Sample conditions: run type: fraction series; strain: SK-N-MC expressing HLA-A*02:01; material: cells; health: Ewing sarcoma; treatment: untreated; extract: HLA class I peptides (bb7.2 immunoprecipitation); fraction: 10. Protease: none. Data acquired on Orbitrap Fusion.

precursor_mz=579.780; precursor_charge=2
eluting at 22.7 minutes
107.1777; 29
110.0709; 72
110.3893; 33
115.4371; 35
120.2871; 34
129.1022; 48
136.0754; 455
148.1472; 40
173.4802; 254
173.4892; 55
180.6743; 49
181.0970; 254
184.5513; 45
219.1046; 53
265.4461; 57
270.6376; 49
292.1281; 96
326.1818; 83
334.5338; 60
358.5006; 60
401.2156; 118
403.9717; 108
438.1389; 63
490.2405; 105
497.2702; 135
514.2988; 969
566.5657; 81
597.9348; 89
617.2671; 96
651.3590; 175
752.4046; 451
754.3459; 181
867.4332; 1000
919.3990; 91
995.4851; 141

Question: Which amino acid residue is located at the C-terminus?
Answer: Leucine or isoleucine, written L/I.

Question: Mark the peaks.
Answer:
y(4): 514.2988
y(5) +H: 651.3590
y(5) 2+: 326.1818
y(6) +T: 752.4046
y(7) +D: 867.4332
y(8) +Q: 995.4851
b(2) +YQ: 292.1281
y(4)-NH3: 497.2702
immonium H: 110.0709
immonium Y: 136.0754

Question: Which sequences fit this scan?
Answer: YQDTHPERL [99%]

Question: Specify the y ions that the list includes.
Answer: y4, y5, y6, y7 and y8.

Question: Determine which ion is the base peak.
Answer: That peak, m/z 867.4332, is y(7): the last 7 residues (DTHPERL), charge 1+.